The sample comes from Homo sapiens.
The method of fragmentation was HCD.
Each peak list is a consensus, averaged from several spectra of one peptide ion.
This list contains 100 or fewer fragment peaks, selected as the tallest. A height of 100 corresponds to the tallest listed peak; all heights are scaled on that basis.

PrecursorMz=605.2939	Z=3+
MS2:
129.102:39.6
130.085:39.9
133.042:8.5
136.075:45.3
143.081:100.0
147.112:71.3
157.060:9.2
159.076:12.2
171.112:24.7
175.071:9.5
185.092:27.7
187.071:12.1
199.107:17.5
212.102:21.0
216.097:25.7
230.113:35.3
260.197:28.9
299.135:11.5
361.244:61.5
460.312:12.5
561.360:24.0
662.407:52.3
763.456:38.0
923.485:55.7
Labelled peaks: 129.10 -> y1-H2O, 130.09 -> y1-NH3, 133.04 -> imm(C(cam)), 143.08 -> b2, 147.11 -> y1, 157.06 -> int SS-H2O, 159.08 -> int AS, 171.11 -> int TP-CO, 175.07 -> int SS, 199.11 -> int TP, 212.10 -> b3-H2O, 216.10 -> int SQ, 230.11 -> b3, 260.20 -> y2, 299.14 -> b4-H2O, 361.24 -> y3, 460.31 -> y4, 561.36 -> y5, 662.41 -> y6, 763.46 -> y7, 923.49 -> y8
Sequences that fit:
1. AASSQTPTM[Oxidation]C[Carbamidomethyl]TTTVTIK (99%)
Modifications: oxidation on M9 and carbamidomethylation on C10 | Molecular formula: C73H128N20O29S2 | Explained intensity: 89%